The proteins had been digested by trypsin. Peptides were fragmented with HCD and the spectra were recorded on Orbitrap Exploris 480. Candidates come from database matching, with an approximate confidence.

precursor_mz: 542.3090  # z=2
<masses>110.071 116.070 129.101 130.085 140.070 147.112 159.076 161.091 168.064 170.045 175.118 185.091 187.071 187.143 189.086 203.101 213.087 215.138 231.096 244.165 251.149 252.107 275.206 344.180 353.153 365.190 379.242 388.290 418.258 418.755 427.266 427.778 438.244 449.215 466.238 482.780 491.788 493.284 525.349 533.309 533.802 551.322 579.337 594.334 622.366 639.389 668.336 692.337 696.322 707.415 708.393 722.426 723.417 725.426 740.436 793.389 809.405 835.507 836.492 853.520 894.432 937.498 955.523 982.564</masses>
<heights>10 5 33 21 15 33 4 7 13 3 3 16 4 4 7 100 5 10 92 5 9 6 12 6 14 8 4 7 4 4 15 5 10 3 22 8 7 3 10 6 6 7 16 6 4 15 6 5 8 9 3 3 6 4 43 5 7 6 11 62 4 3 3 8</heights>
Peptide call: TELTNHLKK
Estimated probability: 0.99
Mods: none
Calculated monoisotopic mass: 1082.6084 Da
Mass error: -4.6 ppm
Bonds covered: 8 of 8
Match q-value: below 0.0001
Peak annotations: imm H (110.071) | y1-H2O (129.101) | y1-NH3 (130.085) | y1 (147.112) | int(LT-CO) (187.143) | a2 (203.101) | b2-H2O (213.087) | int(LT) (215.138) | b2 (231.096) | int(HL) (251.149) | int(NH) (252.107) | y2 (275.206) | b3 (344.180) | int(TNH) (353.153) | int(NHL) (365.190) | int(HLK) (379.242) | y3 (388.290) | y7-H2O(2+) (418.258) | y7-NH3(2+) (418.755) | y7(2+) (427.266) | int(LTNH) (466.238) | y8-H2O(2+) (482.780) | y8(2+) (491.788) | int(NHLK) (493.284) | y4 (525.349) | parent-H2O(2+) (533.309) | y5-NH3 (622.366) | y5 (639.389) | a6 (668.336) | b6 (696.322) | y6-H2O (722.426) | y6-NH3 (723.417) | y6 (740.436) | b7 (809.405) | y7-H2O (835.507) | y7-NH3 (836.492) | y7 (853.520) | b8 (937.498) | y8 (982.564)